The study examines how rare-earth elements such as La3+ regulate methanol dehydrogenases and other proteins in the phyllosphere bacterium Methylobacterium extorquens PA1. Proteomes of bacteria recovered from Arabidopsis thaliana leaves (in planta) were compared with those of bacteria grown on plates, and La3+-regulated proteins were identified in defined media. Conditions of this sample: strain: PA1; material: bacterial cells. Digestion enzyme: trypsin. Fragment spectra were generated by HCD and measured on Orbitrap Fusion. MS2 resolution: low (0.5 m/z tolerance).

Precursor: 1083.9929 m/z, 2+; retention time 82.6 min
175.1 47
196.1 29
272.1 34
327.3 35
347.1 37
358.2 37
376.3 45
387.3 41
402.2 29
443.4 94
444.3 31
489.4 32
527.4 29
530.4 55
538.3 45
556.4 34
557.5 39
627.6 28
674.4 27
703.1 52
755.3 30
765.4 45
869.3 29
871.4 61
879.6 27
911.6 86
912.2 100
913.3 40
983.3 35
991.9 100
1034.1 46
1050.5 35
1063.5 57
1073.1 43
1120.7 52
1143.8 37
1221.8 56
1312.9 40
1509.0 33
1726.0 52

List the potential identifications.
ETDPLM(ox)GWTGSSDMLQQVR
Match confidence: confident, 98%
Other candidates: none found

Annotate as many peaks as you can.
175.1 y1
402.2 y3
530.4 y4
1063.5 y9
1120.7 y10
1221.8 y11
911.6 y16^2+
443.4 b4
556.4 b5
703.1 b6
538.3 b5-H2O
444.3 b4 13C

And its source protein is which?
ETC complex I subunit (BK022_03090, A0A1S1P4B8), residues 35 to 53.

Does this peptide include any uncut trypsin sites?
No site was missed.